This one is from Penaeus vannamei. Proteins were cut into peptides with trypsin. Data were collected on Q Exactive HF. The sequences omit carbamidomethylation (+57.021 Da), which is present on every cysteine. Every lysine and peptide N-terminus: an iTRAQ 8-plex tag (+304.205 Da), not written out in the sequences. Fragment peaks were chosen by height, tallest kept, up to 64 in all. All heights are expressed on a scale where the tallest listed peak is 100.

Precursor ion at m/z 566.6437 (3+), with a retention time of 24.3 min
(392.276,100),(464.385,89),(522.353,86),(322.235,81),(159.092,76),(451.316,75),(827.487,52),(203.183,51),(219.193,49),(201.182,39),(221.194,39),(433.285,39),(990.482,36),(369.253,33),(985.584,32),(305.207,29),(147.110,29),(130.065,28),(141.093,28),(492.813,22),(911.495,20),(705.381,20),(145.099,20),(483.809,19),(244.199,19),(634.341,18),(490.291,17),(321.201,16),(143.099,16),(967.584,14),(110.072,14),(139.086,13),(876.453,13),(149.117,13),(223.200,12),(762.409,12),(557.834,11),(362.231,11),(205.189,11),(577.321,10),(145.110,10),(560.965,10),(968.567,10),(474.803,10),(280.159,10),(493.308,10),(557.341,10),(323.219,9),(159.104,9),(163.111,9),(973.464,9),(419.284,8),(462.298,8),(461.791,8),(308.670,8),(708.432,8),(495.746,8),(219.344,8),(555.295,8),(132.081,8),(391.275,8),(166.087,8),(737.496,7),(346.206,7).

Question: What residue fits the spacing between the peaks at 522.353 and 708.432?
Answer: They sit 186.079 apart, and that matches tryptophan (W) (residue mass 186.079).

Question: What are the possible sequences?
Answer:
  GQSGAGNNWAK	0.99

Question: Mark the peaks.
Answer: 451.316 is y1; 522.353 is y2; 708.432 is y3; 362.231 is b1; 490.291 is b2; 577.321 is b3; 634.341 is b4; 705.381 is b5; 762.409 is b6; 876.453 is b7; 990.482 is b8; 346.206 is y3-17(2+); 973.464 is b8-17; 462.298 is a2; 560.965 is prec-17(3+); 159.092 is immonium W